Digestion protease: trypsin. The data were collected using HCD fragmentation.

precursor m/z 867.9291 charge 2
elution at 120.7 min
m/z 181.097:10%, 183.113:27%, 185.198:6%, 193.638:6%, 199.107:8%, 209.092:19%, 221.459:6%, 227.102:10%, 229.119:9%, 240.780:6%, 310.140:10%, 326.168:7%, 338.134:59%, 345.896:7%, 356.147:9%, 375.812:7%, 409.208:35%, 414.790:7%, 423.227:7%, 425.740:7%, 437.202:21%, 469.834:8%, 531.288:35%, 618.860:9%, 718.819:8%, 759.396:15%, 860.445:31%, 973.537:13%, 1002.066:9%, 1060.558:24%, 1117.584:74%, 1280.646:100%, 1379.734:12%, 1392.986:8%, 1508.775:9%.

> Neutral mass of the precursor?
M = (m/z − 1.00728) × 2 = 1733.844 Da.

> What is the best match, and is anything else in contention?
1) EPEVYGSLTLDEINR: 99%

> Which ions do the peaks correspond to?
a2+ at 199.11; b2-H2O+ at 209.09; b2+ at 227.10; internal EV at 229.12; internal PEV at 326.17; b3-H2O+ at 338.13; b3+ at 356.15; b4-H2O+ at 437.20; y4+ at 531.29; y6+ at 759.40; y7+ at 860.45; y8+ at 973.54; y9+ at 1060.56; y10+ at 1117.58; y11+ at 1280.65; y12+ at 1379.73; y13+ at 1508.78

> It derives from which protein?
3-dehydroquinate dehydratase (aroQ, Q8KD64), residues 22 to 36.